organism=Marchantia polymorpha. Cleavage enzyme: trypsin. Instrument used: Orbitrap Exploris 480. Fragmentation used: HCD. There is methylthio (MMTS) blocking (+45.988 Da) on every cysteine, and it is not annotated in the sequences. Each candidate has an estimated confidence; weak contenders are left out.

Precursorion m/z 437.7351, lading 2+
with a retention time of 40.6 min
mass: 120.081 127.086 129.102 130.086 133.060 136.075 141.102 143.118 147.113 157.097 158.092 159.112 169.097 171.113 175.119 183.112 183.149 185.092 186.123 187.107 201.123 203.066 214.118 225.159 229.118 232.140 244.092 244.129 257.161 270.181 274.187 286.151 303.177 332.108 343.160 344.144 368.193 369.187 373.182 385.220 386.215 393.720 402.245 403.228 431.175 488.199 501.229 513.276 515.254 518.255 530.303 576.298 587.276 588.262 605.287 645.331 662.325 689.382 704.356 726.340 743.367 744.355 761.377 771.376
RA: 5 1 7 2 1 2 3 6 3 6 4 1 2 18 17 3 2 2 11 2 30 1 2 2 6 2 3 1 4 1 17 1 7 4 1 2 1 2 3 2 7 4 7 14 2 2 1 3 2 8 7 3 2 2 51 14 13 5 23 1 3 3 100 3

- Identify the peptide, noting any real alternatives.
  1) IGVSDEVR (prob. 0.99)

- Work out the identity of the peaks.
  129.102 internal GV-CO, 143.118 a2, 157.097 internal GV, 158.092 y1-NH3, 159.112 internal VS-CO, 169.097 internal VS-H2O, 171.113 b2, 175.119 y1, 187.107 internal VS, 203.066 internal SD, 244.129 internal GVS, 257.161 y2-NH3, 270.181 b3, 274.187 y2, 332.108 internal SDE, 385.220 y3-H2O, 403.228 y3, 431.175 internal VSDE, 501.229 y4-NH3, 518.255 y4, 587.276 y5-H2O, 588.262 y5-NH3, 605.287 y5, 704.356 y6, 743.367 y7-H2O, 744.355 y7-NH3, 761.377 y7
Likely co-fragmented peptide: DLDQVAGR [z=2] - 229.118 b2, 232.140 y2, 303.177 y3, 344.144 b3, 402.245 y4, 530.303 y5, 645.331 y6